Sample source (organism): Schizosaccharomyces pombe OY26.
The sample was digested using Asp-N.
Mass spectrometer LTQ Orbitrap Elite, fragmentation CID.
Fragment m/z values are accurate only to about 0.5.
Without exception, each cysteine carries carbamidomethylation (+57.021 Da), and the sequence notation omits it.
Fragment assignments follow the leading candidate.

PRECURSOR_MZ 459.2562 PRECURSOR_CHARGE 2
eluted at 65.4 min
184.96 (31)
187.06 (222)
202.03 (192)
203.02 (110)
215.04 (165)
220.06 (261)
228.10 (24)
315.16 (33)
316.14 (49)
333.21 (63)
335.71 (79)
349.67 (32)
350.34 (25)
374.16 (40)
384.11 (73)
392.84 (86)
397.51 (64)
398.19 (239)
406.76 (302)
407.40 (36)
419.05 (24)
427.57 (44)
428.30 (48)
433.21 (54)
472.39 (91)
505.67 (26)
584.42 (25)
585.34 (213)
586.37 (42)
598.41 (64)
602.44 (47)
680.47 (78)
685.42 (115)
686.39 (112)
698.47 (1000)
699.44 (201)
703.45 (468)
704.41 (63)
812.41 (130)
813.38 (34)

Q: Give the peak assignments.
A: y2 220.06 | y3 333.21 | y5 602.44 | y6 703.45 | b2 215.04 | b4 472.39 | b5 585.34 | b6 698.47 | b7 812.41 | b7(2+) 406.76 | y2-H2O 202.03 | y3-H2O 315.16 | y4-H2O 428.30 | y5-H2O 584.42 | y6-H2O 685.42 | y7-H2O(2+) 392.84 | b6-H2O 680.47 | a2 187.06 | b5 isotope 586.37 | b6 isotope 699.44 | y6 isotope 704.41 | b7 isotope 813.38

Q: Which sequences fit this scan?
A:
1. DVTRLINS [99%]